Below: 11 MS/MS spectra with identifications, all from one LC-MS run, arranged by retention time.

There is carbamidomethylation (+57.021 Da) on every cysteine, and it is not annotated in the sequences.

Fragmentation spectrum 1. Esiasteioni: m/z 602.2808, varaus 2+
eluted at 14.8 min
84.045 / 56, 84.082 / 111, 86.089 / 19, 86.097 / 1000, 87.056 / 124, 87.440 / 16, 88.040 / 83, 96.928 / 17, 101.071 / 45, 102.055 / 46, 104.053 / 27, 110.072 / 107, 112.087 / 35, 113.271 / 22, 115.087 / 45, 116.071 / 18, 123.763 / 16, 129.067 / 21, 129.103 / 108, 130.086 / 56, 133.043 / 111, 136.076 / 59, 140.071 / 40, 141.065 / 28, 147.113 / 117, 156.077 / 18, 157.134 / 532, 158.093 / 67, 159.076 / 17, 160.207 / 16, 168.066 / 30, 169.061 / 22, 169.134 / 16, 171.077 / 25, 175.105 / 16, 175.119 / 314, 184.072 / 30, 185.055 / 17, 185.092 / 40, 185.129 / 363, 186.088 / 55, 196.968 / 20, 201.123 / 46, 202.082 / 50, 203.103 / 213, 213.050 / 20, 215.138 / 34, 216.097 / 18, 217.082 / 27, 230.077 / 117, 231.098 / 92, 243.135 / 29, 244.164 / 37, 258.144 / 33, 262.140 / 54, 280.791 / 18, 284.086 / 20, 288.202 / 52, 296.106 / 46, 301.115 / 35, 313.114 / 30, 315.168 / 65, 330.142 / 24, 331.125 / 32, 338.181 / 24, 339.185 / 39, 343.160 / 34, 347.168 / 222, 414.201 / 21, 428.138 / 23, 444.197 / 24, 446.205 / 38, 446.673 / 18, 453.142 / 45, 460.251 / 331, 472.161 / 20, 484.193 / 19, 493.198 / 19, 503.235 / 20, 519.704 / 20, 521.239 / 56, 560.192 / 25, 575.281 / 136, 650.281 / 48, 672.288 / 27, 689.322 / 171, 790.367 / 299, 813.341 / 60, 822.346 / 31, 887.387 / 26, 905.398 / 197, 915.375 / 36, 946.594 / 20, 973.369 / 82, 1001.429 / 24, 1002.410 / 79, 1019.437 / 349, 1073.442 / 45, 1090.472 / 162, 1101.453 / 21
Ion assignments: 175.119 [y1 +R], 347.168 [y3 +GD], 460.251 [y4 +I], 575.281 [y5 +D], 689.322 [y6 +N], 790.367 [y7 +T], 905.398 [y8 +D], 1019.437 [y9 +N], 1090.472 [y10 +A], 185.129 [b2 +LA], 414.201 [b4 +ND], 158.093 [y1-NH3], 330.142 [y3-NH3], 887.387 [y8-H2O], 444.197 [y8-H2O²⁺], 1001.429 [y9-H2O], 1002.410 [y9-NH3], 1073.442 [y10-NH3], 157.134 [a2], 186.088 [int. AN], 202.082 [int. ND-CO], 216.097 [int. TN], 217.082 [int. DT], 230.077 [int. ND], 301.115 [int. AND], 313.114 [int. NDT-H2O], 331.125 [int. NDT], 343.160 [int. NDI], 86.097 [Imm-L/I], 87.056 [Imm-N], 88.040 [Imm-D], 112.087 [Imm-R-NH3]
Best candidate: LANDTNDIGDR
ID confidence: 0.90
PTMs: none | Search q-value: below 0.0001 | Observed mass: 1202.547 Da

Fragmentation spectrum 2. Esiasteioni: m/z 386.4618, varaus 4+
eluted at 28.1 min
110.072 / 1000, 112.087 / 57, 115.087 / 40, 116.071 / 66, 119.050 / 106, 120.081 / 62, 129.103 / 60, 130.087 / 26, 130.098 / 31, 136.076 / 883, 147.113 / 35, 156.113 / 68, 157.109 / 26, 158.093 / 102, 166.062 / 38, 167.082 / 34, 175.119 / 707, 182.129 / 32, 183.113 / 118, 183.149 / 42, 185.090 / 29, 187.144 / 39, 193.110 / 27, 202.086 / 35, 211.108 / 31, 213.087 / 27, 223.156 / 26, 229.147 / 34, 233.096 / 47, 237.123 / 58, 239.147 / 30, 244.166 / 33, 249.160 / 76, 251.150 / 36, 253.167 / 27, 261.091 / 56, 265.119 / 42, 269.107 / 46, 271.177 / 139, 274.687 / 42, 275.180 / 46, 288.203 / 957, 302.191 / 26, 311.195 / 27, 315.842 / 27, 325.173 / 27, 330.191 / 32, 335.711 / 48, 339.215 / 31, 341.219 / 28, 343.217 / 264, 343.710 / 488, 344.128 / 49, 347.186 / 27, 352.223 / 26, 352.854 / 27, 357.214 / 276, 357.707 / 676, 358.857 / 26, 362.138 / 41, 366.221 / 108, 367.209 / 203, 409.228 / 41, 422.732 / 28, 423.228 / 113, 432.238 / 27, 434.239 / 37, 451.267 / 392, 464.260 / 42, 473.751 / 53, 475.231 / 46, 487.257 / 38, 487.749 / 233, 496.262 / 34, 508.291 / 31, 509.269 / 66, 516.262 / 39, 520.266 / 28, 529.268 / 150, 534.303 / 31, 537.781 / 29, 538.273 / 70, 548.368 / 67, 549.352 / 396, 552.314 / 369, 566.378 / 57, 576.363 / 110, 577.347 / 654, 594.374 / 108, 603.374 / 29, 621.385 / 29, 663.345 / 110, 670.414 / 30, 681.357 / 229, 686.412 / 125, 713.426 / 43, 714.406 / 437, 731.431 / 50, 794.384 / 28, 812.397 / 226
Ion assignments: 175.119 [y1 +R], 288.203 [y2 +I], 451.267 [y3 +Y], 552.314 [y4 +T], 681.357 [y5 +E], 812.397 [y6 +M], 475.231 [y7²⁺ +H], 594.374 [b5], 731.431 [b6 +H], 366.221 [b6²⁺], 496.262 [b8²⁺ +ME], 157.109 [y1-H2O], 158.093 [y1-NH3], 271.177 [y2-NH3], 434.239 [y3-NH3], 534.303 [y4-H2O], 663.345 [y5-H2O], 794.384 [y6-H2O], 211.108 [b2-NH3], 367.209 [b3-NH3], 464.260 [b4-NH3], 576.363 [b5-H2O], 577.347 [b5-NH3], 713.426 [b6-H2O], 714.406 [b6-NH3], 357.214 [b6-H2O²⁺], 357.707 [b6-NH3²⁺], 422.732 [b7-H2O²⁺], 423.228 [b7-NH3²⁺], 487.257 [b8-H2O²⁺], 487.749 [b8-NH3²⁺], 537.781 [b9-H2O²⁺], 538.273 [b9-NH3²⁺], 566.378 [a5], 223.156 [int. IH-CO], 233.096 [int. ME-CO], 237.123 [int. TY-CO], 251.150 [int. IH], 261.091 [int. ME], 265.119 [int. TY], 269.107 [int. HM], 344.128 [int. MET-H2O], 362.138 [int. MET], 110.072 [Imm-H], 112.087 [Imm-R-NH3], 136.076 [Imm-Y]
Best candidate: QVRPIHMETYIR
ID confidence: 0.99
PTMs: none | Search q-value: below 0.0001 | Observed mass: 1541.818 Da

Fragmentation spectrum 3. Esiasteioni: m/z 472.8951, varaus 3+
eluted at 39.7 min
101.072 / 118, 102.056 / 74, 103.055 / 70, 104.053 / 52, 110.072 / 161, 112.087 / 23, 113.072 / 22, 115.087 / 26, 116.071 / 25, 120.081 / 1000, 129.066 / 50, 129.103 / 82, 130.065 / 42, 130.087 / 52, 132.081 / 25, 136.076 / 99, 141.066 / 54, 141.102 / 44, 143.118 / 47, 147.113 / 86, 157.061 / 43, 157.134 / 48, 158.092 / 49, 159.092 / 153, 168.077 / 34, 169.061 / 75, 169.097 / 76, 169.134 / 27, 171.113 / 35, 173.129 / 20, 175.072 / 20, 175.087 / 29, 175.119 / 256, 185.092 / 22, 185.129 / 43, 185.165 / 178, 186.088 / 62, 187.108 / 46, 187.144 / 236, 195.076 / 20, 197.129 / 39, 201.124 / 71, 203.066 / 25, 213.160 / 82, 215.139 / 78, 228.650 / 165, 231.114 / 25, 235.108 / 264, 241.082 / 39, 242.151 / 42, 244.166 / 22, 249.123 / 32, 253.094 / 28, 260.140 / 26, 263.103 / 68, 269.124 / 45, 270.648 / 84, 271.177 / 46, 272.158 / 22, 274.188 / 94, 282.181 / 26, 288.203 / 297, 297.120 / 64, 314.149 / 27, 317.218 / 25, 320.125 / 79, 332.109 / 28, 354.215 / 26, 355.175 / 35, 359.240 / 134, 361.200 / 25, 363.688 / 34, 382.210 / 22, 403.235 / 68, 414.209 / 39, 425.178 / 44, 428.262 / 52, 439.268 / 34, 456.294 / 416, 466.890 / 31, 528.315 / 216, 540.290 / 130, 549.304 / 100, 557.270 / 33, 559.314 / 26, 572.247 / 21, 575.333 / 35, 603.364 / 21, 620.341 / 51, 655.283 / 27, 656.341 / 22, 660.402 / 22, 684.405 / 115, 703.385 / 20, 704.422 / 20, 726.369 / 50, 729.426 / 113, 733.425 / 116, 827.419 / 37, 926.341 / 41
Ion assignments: 175.119 [y1 +R], 288.203 [y2 +L], 403.235 [y3 +D], 540.290 [y4 +H], 270.648 [y4²⁺], 726.369 [y5 +W], 363.688 [y5²⁺], 827.419 [y6 +T], 414.209 [y6²⁺], 186.088 [b2 +QG], 314.149 [b3 +Q], 271.177 [y2-NH3], 355.175 [y5-NH3²⁺], 168.077 [b2-H2O], 169.061 [b2-NH3], 297.120 [b3-NH3], 425.178 [b4-H2O], 572.247 [b5-H2O], 101.072 [a1], 158.092 [a2], 466.890 [precursor-H2O³⁺], 102.056 [Imm-E], 110.072 [Imm-H], 112.087 [Imm-R-NH3], 120.081 [Imm-F], 159.092 [Imm-W]
Best candidate: QGQEFTWHDLR
ID confidence: 0.99
PTMs: none | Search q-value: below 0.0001 | Observed mass: 1415.663 Da
Probable second peptide in the scan: DFGVPNGLK/2 at m/z 473.75, with 147.113 [y1], 263.103 [b2], 317.218 [y3], 320.125 [b3], 528.315 [y5], 684.405 [y7]

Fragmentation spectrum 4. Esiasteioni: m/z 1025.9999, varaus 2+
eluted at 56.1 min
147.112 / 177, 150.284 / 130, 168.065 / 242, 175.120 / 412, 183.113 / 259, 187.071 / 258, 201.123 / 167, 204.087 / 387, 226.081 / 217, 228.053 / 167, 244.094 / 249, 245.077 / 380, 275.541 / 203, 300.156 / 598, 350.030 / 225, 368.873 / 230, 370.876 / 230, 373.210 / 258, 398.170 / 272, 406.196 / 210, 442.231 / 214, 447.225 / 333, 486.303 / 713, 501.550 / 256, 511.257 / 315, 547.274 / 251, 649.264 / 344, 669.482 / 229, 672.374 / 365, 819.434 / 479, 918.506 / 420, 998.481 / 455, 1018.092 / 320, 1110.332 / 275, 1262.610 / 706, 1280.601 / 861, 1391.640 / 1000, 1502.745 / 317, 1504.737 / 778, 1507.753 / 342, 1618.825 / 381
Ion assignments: 175.120 [y1 +R], 486.303 [y4 +PTI], 672.374 [y6 +GE], 819.434 [y7 +F], 918.506 [y8 +V], 1262.610 [y11 +DND], 1391.640 [y12 +E], 1504.737 [y13 +I], 547.274 [b6], 244.094 [b3-H2O], 373.210 [int. STAL]
Best candidate: SSSTALIEDNDVFGEPTIR
ID confidence: 0.90
PTMs: none | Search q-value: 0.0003 | Observed mass: 2049.985 Da

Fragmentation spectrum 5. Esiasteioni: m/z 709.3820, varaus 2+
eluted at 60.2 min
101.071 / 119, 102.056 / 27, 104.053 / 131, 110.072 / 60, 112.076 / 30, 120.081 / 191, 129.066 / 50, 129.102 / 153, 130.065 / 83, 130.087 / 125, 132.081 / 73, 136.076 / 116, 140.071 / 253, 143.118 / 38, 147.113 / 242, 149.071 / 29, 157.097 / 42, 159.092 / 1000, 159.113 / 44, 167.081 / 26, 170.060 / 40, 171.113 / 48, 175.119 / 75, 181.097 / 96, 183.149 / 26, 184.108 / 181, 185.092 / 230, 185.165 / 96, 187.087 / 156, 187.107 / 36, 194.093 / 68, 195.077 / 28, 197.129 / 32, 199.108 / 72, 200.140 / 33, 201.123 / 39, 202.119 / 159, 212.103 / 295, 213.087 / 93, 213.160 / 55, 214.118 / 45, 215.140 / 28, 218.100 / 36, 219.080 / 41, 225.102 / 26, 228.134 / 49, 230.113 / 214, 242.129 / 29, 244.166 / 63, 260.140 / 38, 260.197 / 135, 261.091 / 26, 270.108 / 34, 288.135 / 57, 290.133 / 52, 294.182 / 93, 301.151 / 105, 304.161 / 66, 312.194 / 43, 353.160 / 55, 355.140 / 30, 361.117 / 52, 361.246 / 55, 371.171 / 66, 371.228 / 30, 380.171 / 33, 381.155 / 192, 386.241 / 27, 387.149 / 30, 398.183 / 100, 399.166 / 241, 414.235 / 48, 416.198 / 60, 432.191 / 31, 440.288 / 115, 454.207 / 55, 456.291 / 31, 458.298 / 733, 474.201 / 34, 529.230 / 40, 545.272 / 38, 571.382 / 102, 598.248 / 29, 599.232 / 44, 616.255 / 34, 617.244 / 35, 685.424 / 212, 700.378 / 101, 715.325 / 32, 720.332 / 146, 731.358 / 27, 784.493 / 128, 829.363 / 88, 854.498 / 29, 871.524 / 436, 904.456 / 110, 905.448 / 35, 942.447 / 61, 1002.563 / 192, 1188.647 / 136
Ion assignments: 147.113 [y1 +K], 260.197 [y2 +I], 361.246 [y3 +T], 458.298 [y4 +P], 571.382 [y5 +L], 685.424 [y6 +N], 784.493 [y7 +V], 871.524 [y8 +S], 1002.563 [y9 +M], 1188.647 [y10 +W], 230.113 [b2 +QT], 416.198 [b3 +W], 129.102 [y1-H2O], 130.087 [y1-NH3], 440.288 [y4-H2O], 854.498 [y8-NH3], 212.103 [b2-H2O], 213.087 [b2-NH3], 398.183 [b3-H2O], 399.166 [b3-NH3], 616.255 [b5-H2O], 617.244 [b5-NH3], 715.325 [b6-H2O], 829.363 [b7-H2O], 942.447 [b8-H2O], 101.071 [a1], 202.119 [a2], 700.378 [precursor-H2O²⁺], 159.113 [int. SV-CO], 171.113 [int. PT-CO], 181.097 [int. PT-H2O], 187.107 [int. SV], 197.129 [int. TI-H2O], 199.108 [int. PT], 200.140 [int. NL-CO], 214.118 [int. VN], 215.140 [int. TI], 219.080 [int. MS], 228.134 [int. NL], 260.140 [int. TW-CO], 288.135 [int. TW], 294.182 [int. LPT-H2O], 301.151 [int. SVN], 312.194 [int. LPT], 414.235 [int. SVNL], 432.191 [int. MSVN], 104.053 [Imm-M], 159.092 [Imm-W]
Best candidate: QTWMSVNLPTIK
ID confidence: 0.99
PTMs: none | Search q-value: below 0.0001 | Observed mass: 1416.749 Da

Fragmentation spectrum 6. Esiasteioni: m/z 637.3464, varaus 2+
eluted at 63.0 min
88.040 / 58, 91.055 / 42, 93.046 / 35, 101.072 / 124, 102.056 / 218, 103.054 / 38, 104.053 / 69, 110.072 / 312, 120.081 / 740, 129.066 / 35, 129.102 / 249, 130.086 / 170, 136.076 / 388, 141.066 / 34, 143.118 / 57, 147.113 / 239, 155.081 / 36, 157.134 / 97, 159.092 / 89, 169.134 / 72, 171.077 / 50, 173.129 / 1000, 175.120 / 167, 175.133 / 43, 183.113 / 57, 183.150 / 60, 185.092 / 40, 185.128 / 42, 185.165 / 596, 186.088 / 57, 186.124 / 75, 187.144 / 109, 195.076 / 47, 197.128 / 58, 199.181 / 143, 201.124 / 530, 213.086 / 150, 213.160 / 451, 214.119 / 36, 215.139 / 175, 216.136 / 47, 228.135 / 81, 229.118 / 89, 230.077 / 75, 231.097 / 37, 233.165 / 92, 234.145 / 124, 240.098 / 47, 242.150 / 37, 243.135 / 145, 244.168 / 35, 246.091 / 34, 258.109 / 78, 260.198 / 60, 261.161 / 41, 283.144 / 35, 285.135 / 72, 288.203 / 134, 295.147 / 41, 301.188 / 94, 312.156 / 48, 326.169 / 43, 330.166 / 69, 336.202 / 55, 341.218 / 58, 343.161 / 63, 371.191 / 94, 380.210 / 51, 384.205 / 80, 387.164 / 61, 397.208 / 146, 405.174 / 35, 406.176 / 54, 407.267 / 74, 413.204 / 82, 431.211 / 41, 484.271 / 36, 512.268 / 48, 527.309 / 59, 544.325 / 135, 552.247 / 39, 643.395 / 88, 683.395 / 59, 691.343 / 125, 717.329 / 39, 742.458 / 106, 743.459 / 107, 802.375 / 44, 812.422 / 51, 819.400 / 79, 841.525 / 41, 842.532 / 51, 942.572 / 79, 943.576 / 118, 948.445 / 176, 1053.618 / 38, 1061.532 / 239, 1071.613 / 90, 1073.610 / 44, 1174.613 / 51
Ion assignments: 147.113 [y1 +K], 234.145 [y2 +S], 397.208 [y3 +Y], 691.343 [y5 +FF], 819.400 [y6 +Q], 948.445 [y7 +E], 1061.532 [y8 +I], 1174.613 [y9 +L], 213.160 [b2 +VL], 129.102 [y1-H2O], 130.086 [y1-NH3], 216.136 [y2-H2O], 802.375 [y6-NH3], 185.165 [a2], 371.191 [int. IEQ], 387.164 [int. EQF-H2O], 405.174 [int. EQF], 552.247 [int. EQFF], 101.072 [Imm-Q], 102.056 [Imm-E], 120.081 [Imm-F], 136.076 [Imm-Y]
Best candidate: VLIEQFFYSK
ID confidence: 0.99
PTMs: none | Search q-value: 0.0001 | Observed mass: 1272.678 Da

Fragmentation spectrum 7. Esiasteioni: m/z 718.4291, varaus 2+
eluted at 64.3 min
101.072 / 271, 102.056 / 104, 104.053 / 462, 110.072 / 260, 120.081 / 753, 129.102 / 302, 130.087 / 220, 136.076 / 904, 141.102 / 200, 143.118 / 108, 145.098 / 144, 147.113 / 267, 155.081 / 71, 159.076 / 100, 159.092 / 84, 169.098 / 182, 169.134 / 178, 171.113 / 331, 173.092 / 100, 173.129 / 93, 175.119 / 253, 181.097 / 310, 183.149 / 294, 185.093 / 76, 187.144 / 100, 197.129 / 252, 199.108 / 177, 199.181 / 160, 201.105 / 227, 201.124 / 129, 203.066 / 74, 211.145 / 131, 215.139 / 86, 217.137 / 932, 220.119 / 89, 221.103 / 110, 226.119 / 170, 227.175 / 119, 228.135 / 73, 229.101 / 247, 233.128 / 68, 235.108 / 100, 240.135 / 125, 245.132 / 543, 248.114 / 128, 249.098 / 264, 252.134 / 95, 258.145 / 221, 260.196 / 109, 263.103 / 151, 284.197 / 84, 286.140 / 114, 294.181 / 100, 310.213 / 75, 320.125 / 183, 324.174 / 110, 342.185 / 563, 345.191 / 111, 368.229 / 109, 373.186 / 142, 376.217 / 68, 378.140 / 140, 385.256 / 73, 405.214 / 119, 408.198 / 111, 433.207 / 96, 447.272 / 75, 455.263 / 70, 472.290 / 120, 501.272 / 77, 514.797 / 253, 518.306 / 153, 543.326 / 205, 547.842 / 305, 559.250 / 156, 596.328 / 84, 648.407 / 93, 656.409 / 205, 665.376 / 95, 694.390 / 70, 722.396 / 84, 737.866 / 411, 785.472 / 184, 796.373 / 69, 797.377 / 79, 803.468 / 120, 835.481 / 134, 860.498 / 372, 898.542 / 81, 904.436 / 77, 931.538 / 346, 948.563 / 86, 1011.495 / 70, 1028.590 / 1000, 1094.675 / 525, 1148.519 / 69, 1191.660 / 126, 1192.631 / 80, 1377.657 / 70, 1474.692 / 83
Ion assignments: 147.113 [y1 +K], 260.196 [y2 +L], 648.407 [y6], 785.472 [y7 +H], 898.542 [y8 +I], 1094.675 [y10 +PV], 547.842 [y10²⁺], 229.101 [b2 +MP], 342.185 [b3 +I], 129.102 [y1-H2O], 130.087 [y1-NH3], 324.174 [b3-H2O], 201.105 [a2], 284.197 [int. GIL], 310.213 [int. IPV], 447.272 [int. PVIH], 518.306 [int. PVIHA], 665.376 [int. PVIHAF], 104.053 [Imm-M], 110.072 [Imm-H], 120.081 [Imm-F]
Best candidate: MPIPVIHAFGILK
ID confidence: 0.99
PTMs: none | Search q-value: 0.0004 | Observed mass: 1434.844 Da
Probable second peptide in the scan: MLYPAGFLASPIR/2 at m/z 718.39, with 175.119 [y1], 245.132 [b2], 385.256 [y3], 408.198 [b3], 472.290 [y4], 543.326 [y5], 656.409 [y6], 860.498 [y8], 931.538 [y9], 1028.590 [y10], 1191.660 [y11]

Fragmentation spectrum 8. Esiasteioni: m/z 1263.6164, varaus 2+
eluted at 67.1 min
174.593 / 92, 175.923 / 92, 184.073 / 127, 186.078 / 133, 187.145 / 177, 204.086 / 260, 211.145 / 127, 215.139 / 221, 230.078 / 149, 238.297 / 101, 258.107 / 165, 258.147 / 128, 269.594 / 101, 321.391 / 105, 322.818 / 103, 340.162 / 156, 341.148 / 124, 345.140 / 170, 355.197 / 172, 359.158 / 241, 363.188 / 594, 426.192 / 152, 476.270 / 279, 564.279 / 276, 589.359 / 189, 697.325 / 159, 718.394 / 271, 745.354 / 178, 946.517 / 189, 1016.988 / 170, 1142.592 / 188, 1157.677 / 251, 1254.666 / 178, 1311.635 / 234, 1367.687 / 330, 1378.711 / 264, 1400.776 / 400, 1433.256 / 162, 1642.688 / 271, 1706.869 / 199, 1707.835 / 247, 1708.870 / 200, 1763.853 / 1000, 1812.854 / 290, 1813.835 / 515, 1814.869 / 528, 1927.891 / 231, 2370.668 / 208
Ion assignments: 363.188 [y3 +SEK], 476.270 [y4 +I], 589.359 [y5 +L], 718.394 [y6 +E], 1367.687 [y12], 1706.869 [y15 +PNQ], 1763.853 [y16 +G], 258.147 [y2-H2O], 745.354 [b8-H2O], 340.162 [int. PNQ], 355.197 [int. SGPL]
Best candidate: GSTSGPLYGPNQGSFMNIELISEK
ID confidence: 0.90
PTMs: none | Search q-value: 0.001 | Observed mass: 2525.218 Da

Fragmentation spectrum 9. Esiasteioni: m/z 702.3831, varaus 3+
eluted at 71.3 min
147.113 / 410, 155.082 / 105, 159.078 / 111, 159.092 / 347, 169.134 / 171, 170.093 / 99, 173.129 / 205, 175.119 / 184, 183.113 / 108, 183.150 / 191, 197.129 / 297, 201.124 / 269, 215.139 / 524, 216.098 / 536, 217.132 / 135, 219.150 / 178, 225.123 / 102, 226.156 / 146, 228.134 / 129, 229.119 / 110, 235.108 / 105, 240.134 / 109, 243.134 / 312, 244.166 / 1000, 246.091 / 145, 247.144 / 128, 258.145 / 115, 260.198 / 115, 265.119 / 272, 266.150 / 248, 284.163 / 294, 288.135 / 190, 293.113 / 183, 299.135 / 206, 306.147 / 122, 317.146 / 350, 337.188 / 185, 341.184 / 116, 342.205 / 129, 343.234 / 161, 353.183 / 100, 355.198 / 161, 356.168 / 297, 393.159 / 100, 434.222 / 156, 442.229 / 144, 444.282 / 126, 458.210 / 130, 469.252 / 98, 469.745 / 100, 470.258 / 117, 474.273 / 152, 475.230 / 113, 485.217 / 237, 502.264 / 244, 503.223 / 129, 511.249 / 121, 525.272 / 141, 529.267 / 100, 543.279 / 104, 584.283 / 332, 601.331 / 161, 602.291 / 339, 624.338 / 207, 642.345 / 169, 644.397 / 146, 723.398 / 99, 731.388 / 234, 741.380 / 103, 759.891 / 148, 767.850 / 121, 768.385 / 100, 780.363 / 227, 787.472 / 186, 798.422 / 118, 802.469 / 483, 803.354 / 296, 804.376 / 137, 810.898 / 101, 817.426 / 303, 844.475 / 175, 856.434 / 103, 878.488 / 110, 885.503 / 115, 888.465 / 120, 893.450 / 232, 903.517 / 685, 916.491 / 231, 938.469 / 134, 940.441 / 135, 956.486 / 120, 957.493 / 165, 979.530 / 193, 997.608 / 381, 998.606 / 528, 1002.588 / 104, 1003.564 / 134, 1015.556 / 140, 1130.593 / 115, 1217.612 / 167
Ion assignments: 147.113 [y1 +K], 244.166 [y2 +P], 343.234 [y3 +V], 444.282 [y4 +T], 644.397 [y6 +SI], 802.469 [y8 +GT], 903.517 [y9 +T], 1002.588 [y10 +V], 216.098 [b2 +TN], 317.146 [b3 +T], 503.223 [b4 +W], 602.291 [b5 +V], 798.422 [b7 +PV], 956.486 [b9 +SA], 226.156 [y2-H2O], 885.503 [y9-H2O], 299.135 [b3-H2O], 485.217 [b4-H2O], 584.283 [b5-H2O], 938.469 [b9-H2O], 475.230 [a4], 240.134 [int. VSA-H2O], 258.145 [int. VSA], 266.150 [int. PVS-H2O], 284.163 [int. PVS], 288.135 [int. SAF-H2O], 306.147 [int. SAF], 355.198 [int. PVSA], 502.264 [int. PVSAF], 601.331 [int. PVSAFV], 159.092 [Imm-W]
Best candidate: TNTWVPVSAFVTGTSITVPK
ID confidence: 0.99
PTMs: none | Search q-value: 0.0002 | Observed mass: 2104.127 Da
Probable second peptide in the scan: ELVFTGPFSDVVTSHMTLK/3 at m/z 703.36, with 243.134 [b2], 260.198 [y2], 342.205 [b3], 817.426 [y7], 916.491 [y8], 1015.556 [y9], 1130.593 [y10]

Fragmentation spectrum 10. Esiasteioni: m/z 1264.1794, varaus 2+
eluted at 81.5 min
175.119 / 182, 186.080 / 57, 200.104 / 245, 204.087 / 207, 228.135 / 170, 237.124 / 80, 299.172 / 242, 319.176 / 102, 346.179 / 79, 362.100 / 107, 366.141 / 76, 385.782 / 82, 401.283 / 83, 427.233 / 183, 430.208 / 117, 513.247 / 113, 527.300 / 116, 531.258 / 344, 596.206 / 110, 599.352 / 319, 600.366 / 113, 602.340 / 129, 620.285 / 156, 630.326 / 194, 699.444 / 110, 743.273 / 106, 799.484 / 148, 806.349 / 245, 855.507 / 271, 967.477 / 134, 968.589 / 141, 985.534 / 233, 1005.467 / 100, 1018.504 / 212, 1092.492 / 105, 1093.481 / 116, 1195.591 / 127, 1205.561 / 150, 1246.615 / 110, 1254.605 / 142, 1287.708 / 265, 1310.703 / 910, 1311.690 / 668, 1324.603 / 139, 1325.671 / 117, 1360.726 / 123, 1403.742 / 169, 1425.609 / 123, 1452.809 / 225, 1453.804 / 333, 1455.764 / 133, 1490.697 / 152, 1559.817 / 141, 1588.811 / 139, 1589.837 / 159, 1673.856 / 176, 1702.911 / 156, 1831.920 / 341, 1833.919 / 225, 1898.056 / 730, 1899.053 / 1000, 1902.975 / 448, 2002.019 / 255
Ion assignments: 175.119 [y1 +R], 401.283 [y3 +II], 855.507 [y8], 968.589 [y9 +I], 1287.708 [y12 +GFD], 1898.056 [y18], 346.179 [b3 +TPF], 531.258 [b5 +GQ], 630.326 [b6 +V], 513.247 [b5-H2O], 1899.053 [y18 iso1]
Best candidate: TPFGQVPVLSVDGFDIPQSAAIIR
ID confidence: 0.90
PTMs: none | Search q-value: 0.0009 | Observed mass: 2526.344 Da

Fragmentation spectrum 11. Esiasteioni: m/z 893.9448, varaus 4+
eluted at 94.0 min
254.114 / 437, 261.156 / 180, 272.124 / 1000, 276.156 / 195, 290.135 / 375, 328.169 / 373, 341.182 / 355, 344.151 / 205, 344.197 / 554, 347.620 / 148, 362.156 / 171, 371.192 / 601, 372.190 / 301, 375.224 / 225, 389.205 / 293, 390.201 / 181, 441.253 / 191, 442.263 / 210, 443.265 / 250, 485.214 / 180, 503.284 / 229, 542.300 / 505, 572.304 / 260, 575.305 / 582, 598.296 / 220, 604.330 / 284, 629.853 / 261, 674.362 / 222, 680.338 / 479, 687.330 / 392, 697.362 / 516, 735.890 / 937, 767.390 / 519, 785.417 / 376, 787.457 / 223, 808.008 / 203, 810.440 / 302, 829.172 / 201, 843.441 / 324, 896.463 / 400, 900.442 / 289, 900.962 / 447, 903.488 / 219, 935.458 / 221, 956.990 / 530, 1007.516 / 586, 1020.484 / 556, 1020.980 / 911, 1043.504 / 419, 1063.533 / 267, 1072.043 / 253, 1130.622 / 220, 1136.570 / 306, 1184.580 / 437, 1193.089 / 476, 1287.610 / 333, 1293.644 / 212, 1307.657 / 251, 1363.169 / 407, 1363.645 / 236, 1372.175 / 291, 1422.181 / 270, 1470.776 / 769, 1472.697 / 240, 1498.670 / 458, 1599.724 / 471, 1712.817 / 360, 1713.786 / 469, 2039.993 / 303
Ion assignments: 276.156 [y2 +EK], 375.224 [y3 +V], 575.305 [y5 +AE], 787.457 [y7 +IV], 629.853 [y11²⁺], 1470.776 [y13 +PD], 735.890 [y13²⁺], 785.417 [y14²⁺ +V], 900.442 [y16²⁺ +DD], 956.990 [y17²⁺ +L], 1007.516 [y18²⁺ +T], 1193.089 [y21²⁺ +NEQ], 290.135 [b3 +TST], 389.205 [b4 +V], 1184.580 [y21-NH3²⁺], 1363.169 [y24-NH3²⁺], 272.124 [b3-H2O], 371.192 [b4-H2O], 341.182 [int. PDK], 344.197 [int. PVF], 443.265 [int. VPVF], 572.304 [int. PVFVE]
Best candidate: TSTVPVFVEDLNEQTLDDVPDKVEDIVAEVEK
ID confidence: 0.90
PTMs: none | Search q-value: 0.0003 | Observed mass: 3571.750 Da

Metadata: Digest: trypsin. Acquired with HCD fragmentation.